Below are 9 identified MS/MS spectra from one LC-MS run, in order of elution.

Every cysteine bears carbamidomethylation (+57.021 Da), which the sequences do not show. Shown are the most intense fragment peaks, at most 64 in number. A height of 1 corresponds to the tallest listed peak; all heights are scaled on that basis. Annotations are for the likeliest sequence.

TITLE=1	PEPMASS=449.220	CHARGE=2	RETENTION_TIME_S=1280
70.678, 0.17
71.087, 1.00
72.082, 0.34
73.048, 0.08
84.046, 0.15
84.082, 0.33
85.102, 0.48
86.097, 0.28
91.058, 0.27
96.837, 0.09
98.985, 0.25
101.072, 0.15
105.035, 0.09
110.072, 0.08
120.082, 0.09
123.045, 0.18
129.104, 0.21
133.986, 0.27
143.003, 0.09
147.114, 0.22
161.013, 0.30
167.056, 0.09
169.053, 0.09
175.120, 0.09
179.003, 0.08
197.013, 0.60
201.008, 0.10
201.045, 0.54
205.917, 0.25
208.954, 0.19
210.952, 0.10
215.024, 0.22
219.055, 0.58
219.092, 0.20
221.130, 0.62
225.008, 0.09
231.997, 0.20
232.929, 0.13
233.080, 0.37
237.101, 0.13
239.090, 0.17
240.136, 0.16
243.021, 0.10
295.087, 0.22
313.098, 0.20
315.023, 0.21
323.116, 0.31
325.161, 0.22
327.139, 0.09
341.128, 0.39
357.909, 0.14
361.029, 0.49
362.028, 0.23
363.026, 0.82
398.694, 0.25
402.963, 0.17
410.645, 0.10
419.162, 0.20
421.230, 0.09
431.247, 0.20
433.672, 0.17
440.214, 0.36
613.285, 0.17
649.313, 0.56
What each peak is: 147.114 [y1+ +K], 613.285 [y5+], 129.104 [y1-H2O+], 101.072 [a1+], 440.214 [precursor-H2O++], 72.082 [imm. V], 84.046 [imm. E-H2O], 84.082 [imm. K-NH3]
Top candidate: QGVSSYEK
Assignment confidence: high

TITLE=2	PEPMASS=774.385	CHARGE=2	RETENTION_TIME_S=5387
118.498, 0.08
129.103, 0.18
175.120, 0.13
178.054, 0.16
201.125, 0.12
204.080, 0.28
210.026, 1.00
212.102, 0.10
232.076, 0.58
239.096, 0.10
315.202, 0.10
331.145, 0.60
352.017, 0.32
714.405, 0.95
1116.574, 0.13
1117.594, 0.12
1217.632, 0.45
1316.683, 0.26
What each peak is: 714.405 [y6+], 1116.574 [y10+], 1217.632 [y11+ +T], 1316.683 [y12+ +V], 232.076 [b2+ +CA], 331.145 [b3+ +V], 129.103 [y1-H2O+], 204.080 [a2+], 201.125 [internal VT]
Top candidate: CAVTSDSIPLDELK
Assignment confidence: high

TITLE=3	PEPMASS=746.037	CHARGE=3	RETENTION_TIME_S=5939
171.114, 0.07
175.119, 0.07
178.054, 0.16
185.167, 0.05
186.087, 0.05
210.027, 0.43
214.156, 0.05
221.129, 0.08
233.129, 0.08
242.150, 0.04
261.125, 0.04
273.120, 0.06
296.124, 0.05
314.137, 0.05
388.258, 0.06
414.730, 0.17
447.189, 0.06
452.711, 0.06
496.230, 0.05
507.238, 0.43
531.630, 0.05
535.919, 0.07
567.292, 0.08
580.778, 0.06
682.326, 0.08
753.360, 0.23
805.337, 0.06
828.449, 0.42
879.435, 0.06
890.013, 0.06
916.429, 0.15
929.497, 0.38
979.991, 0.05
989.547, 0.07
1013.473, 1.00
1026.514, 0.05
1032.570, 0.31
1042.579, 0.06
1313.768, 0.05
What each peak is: 388.258 [y4+], 828.449 [y8+], 414.730 [y8++], 929.497 [y9+ +T], 1042.579 [y10+ +I], 242.150 [b2+ +QI], 805.337 [b7-H2O+], 214.156 [a2+], 273.120 [internal SGQ], 296.124 [internal TPD-H2O], 314.137 [internal TPD]
Top candidate: QITDDYSVSGQITPDEVAAVK
Assignment confidence: high

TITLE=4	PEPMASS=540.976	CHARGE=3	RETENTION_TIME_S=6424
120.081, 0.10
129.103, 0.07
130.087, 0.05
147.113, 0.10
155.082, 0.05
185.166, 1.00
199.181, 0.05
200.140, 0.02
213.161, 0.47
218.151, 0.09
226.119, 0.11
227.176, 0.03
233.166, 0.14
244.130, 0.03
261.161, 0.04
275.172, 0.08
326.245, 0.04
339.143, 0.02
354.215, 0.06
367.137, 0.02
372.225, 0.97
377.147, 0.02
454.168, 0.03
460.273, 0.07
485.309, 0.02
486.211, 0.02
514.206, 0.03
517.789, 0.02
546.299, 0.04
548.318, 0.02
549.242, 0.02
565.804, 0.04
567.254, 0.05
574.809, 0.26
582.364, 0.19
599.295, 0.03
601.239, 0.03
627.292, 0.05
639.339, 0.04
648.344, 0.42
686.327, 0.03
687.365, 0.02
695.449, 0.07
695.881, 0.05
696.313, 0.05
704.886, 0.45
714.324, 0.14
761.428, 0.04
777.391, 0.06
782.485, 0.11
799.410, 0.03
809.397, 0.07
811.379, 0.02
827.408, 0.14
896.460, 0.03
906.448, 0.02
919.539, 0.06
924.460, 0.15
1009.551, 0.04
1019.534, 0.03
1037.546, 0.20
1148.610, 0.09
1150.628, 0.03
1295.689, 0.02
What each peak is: 147.113 [y1+ +K], 218.151 [y2+ +A], 275.172 [y3+ +G], 372.225 [y4+ +P], 485.309 [y5+ +I], 582.364 [y6+ +P], 695.449 [y7+ +L], 782.485 [y8+ +S], 919.539 [y9+ +H], 460.273 [y9++], 517.789 [y10++ +D], 546.299 [y11++ +G], 1148.610 [y12+ +G], 574.809 [y12++], 1295.689 [y13+ +F], 648.344 [y13++], 704.886 [y14++ +L], 761.428 [y15++ +I], 213.161 [b2+ +VI], 326.245 [b3+ +L], 129.103 [y1-H2O+], 130.087 [y1-NH3+], 200.140 [y2-H2O+], 354.215 [y4-H2O+], 565.804 [y12-H2O++], 639.339 [y13-H2O++], 695.881 [y14-H2O++], 185.166 [a2+], 155.082 [internal PG], 199.181 [internal IL-CO], 226.119 [internal PGA], 227.176 [internal IL], 233.166 [internal LF-CO], 261.161 [internal LF], 367.137 [internal GGDH], 377.147 [internal FGGD], 120.081 [imm. F]
Top candidate: VILFGGDHSLPIPGAK
Assignment confidence: very high

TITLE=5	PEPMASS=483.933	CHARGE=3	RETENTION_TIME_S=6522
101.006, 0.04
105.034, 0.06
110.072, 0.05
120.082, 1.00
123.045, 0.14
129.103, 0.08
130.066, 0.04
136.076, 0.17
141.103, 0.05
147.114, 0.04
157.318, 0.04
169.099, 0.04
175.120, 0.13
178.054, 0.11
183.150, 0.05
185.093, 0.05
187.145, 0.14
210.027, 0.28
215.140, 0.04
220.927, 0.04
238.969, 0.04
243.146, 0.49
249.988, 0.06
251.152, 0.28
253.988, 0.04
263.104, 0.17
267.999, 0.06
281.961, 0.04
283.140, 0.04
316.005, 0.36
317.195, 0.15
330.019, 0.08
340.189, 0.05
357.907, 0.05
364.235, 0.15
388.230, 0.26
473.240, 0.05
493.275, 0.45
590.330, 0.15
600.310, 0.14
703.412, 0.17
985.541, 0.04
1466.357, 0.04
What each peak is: 175.120 [y1+ +R], 317.195 [y3+ +AA], 388.230 [y4+ +A], 243.146 [y5++ +P], 600.310 [y6+ +D], 251.152 [b2+ +IH], 364.235 [b3+ +L], 493.275 [b4+ +E], 590.330 [b5+ +P], 703.412 [b6+ +L], 141.103 [internal PA-CO], 169.099 [internal PA], 263.104 [internal FD], 340.189 [internal LEP], 473.240 [internal PLFD], 110.072 [imm. H], 120.082 [imm. F]
Top candidate: IHLEPLFDPAAAR
Assignment confidence: very high

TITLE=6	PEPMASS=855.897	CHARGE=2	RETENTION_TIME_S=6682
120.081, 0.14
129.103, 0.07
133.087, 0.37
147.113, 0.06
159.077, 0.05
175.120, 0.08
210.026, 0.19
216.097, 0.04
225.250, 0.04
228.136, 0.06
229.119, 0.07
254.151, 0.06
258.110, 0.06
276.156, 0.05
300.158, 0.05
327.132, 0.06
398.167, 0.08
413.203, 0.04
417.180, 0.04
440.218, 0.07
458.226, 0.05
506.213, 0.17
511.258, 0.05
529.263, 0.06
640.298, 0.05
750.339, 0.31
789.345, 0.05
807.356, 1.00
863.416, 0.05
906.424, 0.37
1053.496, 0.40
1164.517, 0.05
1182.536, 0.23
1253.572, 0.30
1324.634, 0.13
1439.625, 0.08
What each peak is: 147.113 [y1+ +K], 276.156 [y2+ +E], 506.213 [y4+ +DD], 750.339 [y6+ +PF], 807.356 [y7+ +G], 906.424 [y8+ +V], 1053.496 [y9+ +F], 1182.536 [y10+ +E], 1253.572 [y11+ +A], 1439.625 [y13+ +DA], 159.077 [b2+ +GT], 458.226 [b5+ +IDA], 529.263 [b6+ +A], 129.103 [y1-H2O+], 789.345 [y7-H2O+], 1164.517 [y10-H2O+], 254.151 [b3-H2O+], 440.218 [b5-H2O+], 511.258 [b6-H2O+], 640.298 [b7-H2O+], 229.119 [internal ID], 258.110 [internal DAA], 300.158 [internal IDA], 417.180 [internal GPFD], 120.081 [imm. F]
Top candidate: GTIDAAEFVGPFDDEK
Assignment confidence: very high

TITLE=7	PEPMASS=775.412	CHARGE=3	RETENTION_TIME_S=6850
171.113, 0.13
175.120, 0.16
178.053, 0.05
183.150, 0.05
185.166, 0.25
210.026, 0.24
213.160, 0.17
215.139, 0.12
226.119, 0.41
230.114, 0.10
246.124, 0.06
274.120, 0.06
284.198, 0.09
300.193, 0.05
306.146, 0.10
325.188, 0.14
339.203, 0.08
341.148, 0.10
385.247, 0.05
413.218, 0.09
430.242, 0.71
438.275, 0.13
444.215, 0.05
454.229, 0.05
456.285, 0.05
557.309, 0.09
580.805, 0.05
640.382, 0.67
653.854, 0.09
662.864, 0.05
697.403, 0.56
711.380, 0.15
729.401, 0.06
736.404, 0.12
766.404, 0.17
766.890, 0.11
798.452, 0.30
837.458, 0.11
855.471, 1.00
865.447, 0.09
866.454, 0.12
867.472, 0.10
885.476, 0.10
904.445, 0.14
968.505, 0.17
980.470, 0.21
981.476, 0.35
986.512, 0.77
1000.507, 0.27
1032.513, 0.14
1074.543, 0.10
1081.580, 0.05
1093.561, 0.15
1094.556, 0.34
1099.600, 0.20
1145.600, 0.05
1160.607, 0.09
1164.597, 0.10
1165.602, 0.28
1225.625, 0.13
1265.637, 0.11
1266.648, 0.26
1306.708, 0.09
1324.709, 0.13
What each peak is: 175.120 [y1+ +R], 430.242 [y4+ +PAS], 640.382 [y6+ +PI], 697.403 [y7+ +G], 798.452 [y8+ +T], 855.471 [y9+ +G], 986.512 [y10+ +M], 1099.600 [y11+ +I], 1324.709 [y13+ +PQ], 662.864 [y13++], 213.160 [b2+ +IV], 300.193 [b3+ +S], 557.309 [b5+ +WA], 729.401 [b7+ +TA], 885.476 [b9+ +GV], 1000.507 [b10+ +D], 1225.625 [b12+ +PQ], 413.218 [y4-NH3+], 837.458 [y9-H2O+], 968.505 [y10-H2O+], 1081.580 [y11-H2O+], 1306.708 [y13-H2O+], 653.854 [y13-H2O++], 711.380 [b7-H2O+], 867.472 [b9-H2O+], 185.166 [a2+], 226.119 [internal PQ], 230.114 [internal TAG], 246.124 [internal SW-CO], 274.120 [internal SW], 339.203 [internal PQI], 341.148 [internal DPQ], 454.229 [internal DPQI]
Top candidate: IVSWATAGVDPQIMGTGPIPASR
Assignment confidence: high
Probable second peptide in the scan: GLLTALDEGTANFVK, 2+, precursor 774.92. Ions: 171.113 [b2+], 284.198 [b3+], 385.247 [b4+], 456.285 [b5+], 736.404 [y7+], 865.447 [y8+], 980.470 [y9+], 1093.561 [y10+], 1164.597 [y11+], 1265.637 [y12+]

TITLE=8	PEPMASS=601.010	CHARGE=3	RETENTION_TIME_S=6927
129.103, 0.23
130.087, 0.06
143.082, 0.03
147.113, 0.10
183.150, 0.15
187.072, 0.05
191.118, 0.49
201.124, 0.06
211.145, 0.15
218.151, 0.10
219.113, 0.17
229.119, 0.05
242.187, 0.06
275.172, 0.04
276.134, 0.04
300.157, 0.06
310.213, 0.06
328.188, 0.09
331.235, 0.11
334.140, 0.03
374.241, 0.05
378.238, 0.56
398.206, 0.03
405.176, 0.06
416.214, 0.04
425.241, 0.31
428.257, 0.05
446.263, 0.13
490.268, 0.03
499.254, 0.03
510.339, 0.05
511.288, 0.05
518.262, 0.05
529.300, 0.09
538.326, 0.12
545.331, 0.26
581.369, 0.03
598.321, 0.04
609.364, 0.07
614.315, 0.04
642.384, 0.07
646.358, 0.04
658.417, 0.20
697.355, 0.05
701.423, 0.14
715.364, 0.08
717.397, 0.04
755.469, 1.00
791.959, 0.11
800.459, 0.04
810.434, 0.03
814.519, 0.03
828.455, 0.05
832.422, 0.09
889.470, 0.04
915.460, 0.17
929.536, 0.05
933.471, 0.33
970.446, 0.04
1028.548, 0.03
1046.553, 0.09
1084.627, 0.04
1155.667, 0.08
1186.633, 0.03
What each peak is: 147.113 [y1+ +K], 218.151 [y2+ +A], 331.235 [y3+ +I], 446.263 [y4+ +D], 545.331 [y5+ +V], 658.417 [y6+ +L], 755.469 [y7+ +P], 378.238 [y7++], 1084.627 [y10+ +DTL], 1155.667 [y11+ +A], 642.384 [y12++ +K], 791.959 [y15++ +GEL], 219.113 [b2+ +AF], 276.134 [b3+ +G], 405.176 [b4+ +E], 518.262 [b5+ +L], 646.358 [b6+ +K], 717.397 [b7+ +A], 832.422 [b8+ +D], 933.471 [b9+ +T], 1046.553 [b10+ +L], 129.103 [y1-H2O+], 130.087 [y1-NH3+], 201.124 [y2-NH3+], 915.460 [b9-H2O+], 1028.548 [b10-H2O+], 191.118 [a2+], 490.268 [a5+], 183.150 [internal LP-CO], 187.072 [internal GE], 211.145 [internal LP], 229.119 [internal DI], 242.187 [internal LK], 300.157 [internal GEL], 310.213 [internal PLV], 328.188 [internal LVD], 334.140 [internal FGE], 416.214 [internal KADT], 425.241 [internal PLVD], 538.326 [internal PLVDI], 609.364 [internal PLVDIA]
Top candidate: AFGELKADTLPLVDIAK
Assignment confidence: very high

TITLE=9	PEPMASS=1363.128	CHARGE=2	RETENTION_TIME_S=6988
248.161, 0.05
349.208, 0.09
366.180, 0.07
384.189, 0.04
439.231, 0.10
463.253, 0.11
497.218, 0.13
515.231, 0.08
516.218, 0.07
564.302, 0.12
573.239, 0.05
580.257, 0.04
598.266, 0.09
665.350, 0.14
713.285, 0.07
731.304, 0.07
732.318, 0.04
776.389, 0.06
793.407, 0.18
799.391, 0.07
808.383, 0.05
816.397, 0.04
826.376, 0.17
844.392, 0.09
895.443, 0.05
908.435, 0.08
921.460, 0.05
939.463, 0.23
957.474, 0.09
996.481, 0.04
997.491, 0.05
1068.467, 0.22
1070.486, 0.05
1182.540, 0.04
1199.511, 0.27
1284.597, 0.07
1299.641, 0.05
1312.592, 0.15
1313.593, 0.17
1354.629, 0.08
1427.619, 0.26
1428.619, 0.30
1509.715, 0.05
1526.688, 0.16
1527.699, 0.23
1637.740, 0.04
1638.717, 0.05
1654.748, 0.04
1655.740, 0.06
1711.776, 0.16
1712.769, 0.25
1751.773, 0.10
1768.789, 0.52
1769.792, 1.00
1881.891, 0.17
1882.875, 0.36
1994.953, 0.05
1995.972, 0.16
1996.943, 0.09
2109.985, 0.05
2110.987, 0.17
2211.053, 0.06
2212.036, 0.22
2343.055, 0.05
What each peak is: 248.161 [y2+ +TK], 349.208 [y3+ +T], 463.253 [y4+ +N], 564.302 [y5+ +T], 665.350 [y6+ +T], 793.407 [y7+ +Q], 908.435 [y8+ +D], 1068.467 [y9+ +C], 1199.511 [y10+ +M], 1312.592 [y11+ +I], 1427.619 [y12+ +D], 1526.688 [y13+ +V], 1654.748 [y14+ +Q], 1711.776 [y15+ +G], 1768.789 [y16+ +G], 1881.891 [y17+ +L], 1994.953 [y18+ +L], 2109.985 [y19+ +D], 2211.053 [y20+ +T], 384.189 [b5+], 515.231 [b6+ +M], 731.304 [b8+ +TD], 844.392 [b9+ +L], 957.474 [b10+ +L], 776.389 [y7-NH3+], 1751.773 [y16-NH3+], 366.180 [b5-H2O+], 497.218 [b6-H2O+], 598.266 [b7-H2O+], 826.376 [b9-H2O+], 939.463 [b10-H2O+], 996.481 [b11-H2O+], 1182.540 [b13-NH3+], 816.397 [a9+], 1354.629 [precursor-NH3++], 516.218 [internal PAMTD], 997.491 [b11-H2O+ M+1], 1313.593 [y11+ M+1], 1428.619 [y12+ M+1], 1527.699 [y13+ M+1], 1655.740 [y14+ M+1], 1712.769 [y15+ M+1], 1769.792 [y16+ M+1]
Top candidate: GTGPAMTDLLGGQVDIMCDQTTNTTK
Assignment confidence: very high

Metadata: Digestion of the proteins employed trypsin. The instrument used was Q Exactive.